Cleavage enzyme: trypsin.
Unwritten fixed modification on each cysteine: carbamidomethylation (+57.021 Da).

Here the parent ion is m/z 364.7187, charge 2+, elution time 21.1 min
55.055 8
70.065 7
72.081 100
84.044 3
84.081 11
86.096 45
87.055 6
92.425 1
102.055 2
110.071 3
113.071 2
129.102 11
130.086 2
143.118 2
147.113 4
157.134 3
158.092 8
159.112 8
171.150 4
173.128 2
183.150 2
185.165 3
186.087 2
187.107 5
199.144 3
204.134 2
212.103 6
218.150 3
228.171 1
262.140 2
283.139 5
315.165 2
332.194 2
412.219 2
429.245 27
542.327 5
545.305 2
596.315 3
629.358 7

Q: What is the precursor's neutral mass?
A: The value is 727.423 Da, the product of (m/z − 1.00728) and 2.

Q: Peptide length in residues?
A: 7 residues in total.

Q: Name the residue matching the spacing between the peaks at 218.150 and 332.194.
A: For a gap of 114.044, the match is asparagine (N), with residue mass 114.043.

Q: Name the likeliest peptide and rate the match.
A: VSLPNAK
Reliability: almost certain

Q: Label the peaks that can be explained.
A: immonium P at 70.065 | immonium V at 72.081 | immonium K-NH3 at 84.081 | immonium L/I at 86.096 | immonium N at 87.055 | y1-H2O at 129.102 | y1-NH3 at 130.086 | y1 at 147.113 | int(NA-CO) at 158.092 | a2 at 159.112 | int(NA) at 186.087 | b2 at 187.107 | int(PN) at 212.103 | y2 at 218.150 | int(PNA) at 283.139 | y3-NH3 at 315.165 | y3 at 332.194 | y4-NH3 at 412.219 | y4 at 429.245 | y5 at 542.327 | y6 at 629.358

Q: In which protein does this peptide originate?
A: Biopolymer transport protein ExbD (exbD, O25898, Helicobacter pylori), residues 40 to 46.

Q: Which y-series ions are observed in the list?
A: y1, y2, y3, y4, y5 and y6.